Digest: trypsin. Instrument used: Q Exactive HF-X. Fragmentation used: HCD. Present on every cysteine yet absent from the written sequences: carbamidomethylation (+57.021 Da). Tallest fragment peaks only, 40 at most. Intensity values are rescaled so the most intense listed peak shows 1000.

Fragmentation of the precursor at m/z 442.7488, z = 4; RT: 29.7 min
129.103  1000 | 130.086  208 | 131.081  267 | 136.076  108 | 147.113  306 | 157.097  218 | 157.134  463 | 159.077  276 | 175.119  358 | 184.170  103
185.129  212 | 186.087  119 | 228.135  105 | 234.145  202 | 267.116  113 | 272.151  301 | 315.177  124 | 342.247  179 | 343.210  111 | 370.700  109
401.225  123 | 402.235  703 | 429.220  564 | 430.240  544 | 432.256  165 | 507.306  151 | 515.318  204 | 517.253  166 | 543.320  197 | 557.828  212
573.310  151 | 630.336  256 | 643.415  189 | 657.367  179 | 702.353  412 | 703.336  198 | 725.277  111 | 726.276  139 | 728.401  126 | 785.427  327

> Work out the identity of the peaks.
147.113 [y1]; 234.145 [y2]; 402.235 [y4]; 515.318 [y5]; 643.415 [y6]; 507.306 [y10^2+]; 557.828 [y11^2+]; 159.077 [b2]; 315.177 [b3]; 429.220 [b4]; 129.103 [y1-18]; 130.086 [y1-17]; 131.081 [a2]; 401.225 [a4]

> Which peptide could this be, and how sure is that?
TGRNPQTGAEIKIPASK (99%)

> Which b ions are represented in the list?
b2, b3 and b4.